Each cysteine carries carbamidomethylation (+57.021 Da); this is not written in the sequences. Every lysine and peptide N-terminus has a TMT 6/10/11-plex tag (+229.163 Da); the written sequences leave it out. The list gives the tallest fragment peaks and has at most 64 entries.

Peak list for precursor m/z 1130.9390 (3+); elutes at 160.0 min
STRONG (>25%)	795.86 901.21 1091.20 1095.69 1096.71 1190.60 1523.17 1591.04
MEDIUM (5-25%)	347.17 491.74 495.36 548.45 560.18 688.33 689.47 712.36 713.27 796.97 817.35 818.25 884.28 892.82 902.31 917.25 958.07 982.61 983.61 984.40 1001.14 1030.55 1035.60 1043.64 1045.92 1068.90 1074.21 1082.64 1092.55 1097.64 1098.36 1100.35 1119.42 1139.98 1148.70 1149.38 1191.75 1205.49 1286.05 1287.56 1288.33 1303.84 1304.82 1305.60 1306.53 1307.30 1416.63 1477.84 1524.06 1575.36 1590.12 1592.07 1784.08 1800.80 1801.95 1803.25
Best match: AQLAVGNVLPIGN(deam)LPEGTIICNVEQNVGDR - very likely
PTMs: deamidation on N13 | Precursor mass error: +4.0 ppm | Share of listed intensity explained: 65% | Bonds covered: 14 of 29 | Protein: 60S ribosomal protein L8-3 (PAPYR_2809, A0ABQ8UP62) | Position in protein: 587-616 | Taxon: Paratrimastix pyriformis | Order not fixed by the main ion series: A1-V5, G6-V8, G12-N13, P15-I19, N22-V23, N26-V27, G28-R30
Marked peaks: b14(2+) (795.86); b9 (1095.69); b9 iso1 (1096.71); y16(2+) (901.21); b27(2+) (1523.17); b14 (1591.04); y10 (1190.60); y20-H2O(2+) (1091.20); y21(2+) (1148.70); y11 (1303.84); y19(2+) (1043.64); b8 (982.61); y7 (817.35); y22(2+) (1205.49); b14 iso1 (1592.07); y10 iso1 (1191.75); y5 (560.18); y6 (688.33); y16 (1800.80); y7 iso1 (818.25); y11 iso1 (1304.82); b8 iso1 (983.61); b9(2+) (548.45); b5 (712.36); y3 (347.17); y20(2+) (1100.35); y6 iso1 (689.47); b13 (1477.84); y9 (1030.55)

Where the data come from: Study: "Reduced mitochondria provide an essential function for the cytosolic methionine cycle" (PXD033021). The sample material stems from Paratrimastix pyriformis. Recorded for this sample: material: cells; tmt channels: differential centrifugation subcellular fractions (LOPIT). Digestion was done with trypsin. Mass spectrometer: Orbitrap Fusion. Fragmentation method: CID. Fragments were measured at unit resolution, so match them within 0.5 m/z.